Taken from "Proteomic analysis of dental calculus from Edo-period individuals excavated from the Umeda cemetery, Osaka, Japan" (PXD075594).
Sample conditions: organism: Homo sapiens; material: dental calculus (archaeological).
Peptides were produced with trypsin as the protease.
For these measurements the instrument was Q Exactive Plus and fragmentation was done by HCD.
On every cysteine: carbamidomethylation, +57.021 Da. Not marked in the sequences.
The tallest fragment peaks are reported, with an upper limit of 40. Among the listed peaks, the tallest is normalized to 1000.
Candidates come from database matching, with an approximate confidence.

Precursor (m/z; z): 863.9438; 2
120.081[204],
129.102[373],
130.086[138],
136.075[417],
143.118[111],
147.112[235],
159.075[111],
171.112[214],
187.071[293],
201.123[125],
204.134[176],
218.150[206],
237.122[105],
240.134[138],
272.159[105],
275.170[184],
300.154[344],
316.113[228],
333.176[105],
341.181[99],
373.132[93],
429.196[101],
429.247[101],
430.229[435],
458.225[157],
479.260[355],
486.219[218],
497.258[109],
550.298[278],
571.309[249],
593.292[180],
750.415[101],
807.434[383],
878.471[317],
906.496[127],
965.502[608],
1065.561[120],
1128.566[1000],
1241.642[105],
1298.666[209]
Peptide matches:
#1 ASVTYEAVTLVYPN[Deamidated]AK (confidence 0.90)
PTMs: deamidation on N14
Cleavages seen: 7 of 15
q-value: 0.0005
Order not shown by the fragments: A1-S2, V3-V8, T9-V11
Peak assignments: 147.112: y1, 218.150: y2, 333.176: y3, 430.229: y4, 593.292: y5, 906.496: y8, 159.075: b2, 129.102: y1-H2O, 130.086: y1-NH3, 201.123: y2-NH3, 240.134: b3-H2O, 341.181: b4-H2O, 272.159: int. AVT, 300.154: int. EAV, 136.075: imm. Y